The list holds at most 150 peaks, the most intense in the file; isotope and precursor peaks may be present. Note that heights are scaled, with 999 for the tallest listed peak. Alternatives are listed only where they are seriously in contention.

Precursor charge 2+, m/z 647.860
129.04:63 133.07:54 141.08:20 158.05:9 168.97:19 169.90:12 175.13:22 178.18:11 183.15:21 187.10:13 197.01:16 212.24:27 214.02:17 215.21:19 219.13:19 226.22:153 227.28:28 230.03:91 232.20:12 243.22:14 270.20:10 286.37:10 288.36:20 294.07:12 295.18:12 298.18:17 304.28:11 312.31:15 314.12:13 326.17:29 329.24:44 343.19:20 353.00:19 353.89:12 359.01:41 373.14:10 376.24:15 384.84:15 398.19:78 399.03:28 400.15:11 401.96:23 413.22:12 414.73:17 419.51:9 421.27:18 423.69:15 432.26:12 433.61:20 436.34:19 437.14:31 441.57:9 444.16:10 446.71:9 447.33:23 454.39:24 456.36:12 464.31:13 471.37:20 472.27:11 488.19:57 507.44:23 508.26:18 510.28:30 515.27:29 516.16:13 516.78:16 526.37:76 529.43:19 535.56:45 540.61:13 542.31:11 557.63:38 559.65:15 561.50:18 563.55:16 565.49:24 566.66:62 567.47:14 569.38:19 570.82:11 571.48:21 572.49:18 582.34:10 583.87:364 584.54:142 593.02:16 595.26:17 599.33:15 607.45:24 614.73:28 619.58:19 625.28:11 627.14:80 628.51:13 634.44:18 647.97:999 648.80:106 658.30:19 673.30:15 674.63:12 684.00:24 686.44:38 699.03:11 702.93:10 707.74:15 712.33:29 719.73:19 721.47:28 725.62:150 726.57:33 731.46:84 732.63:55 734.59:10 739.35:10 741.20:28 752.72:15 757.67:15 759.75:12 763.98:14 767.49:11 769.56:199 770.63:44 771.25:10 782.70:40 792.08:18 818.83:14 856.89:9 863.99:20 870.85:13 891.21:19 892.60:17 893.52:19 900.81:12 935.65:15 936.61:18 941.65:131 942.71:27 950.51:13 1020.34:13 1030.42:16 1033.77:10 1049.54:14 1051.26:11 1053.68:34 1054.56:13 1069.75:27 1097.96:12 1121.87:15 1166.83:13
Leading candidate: GAPKGDPLAELAR
Probability correct: 99%
PTMs: none
Elemental formula: C56H95N17O18
Monoisotopic mass: 1293.7041 Da
Matched intensity: 23%
Bonds covered: 7 of 12
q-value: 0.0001
Protein: SPOR domain-containing protein (TK0001_2310, A0A2N9ANN9)
Protein positions: 38-50
Species: Methylorubrum extorquens
Stretches of unproven order: G1-A2, G5-D6, P7-A9, L11-A12
Fragment assignments: 175.13 y1; 488.19 y4; 769.56 y7; 941.65 y9; 1069.75 y10; 535.56 y10²⁺; 1166.83 y11; 583.87 y11²⁺; 129.04 b2; 226.22 b3; 526.37 b6; 936.61 b10; 770.63 y7 isotope; 942.71 y9 isotope

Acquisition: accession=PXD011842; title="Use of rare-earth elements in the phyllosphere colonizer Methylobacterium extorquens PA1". The sample material stems from Methylorubrum extorquens PA1. Recorded for this sample: strain: PA1; material: bacterial cells. The digest was prepared with trypsin. Precursors were fragmented using HCD; instrument: Orbitrap Fusion. Fragments were measured at unit resolution, so match them within 0.5 m/z.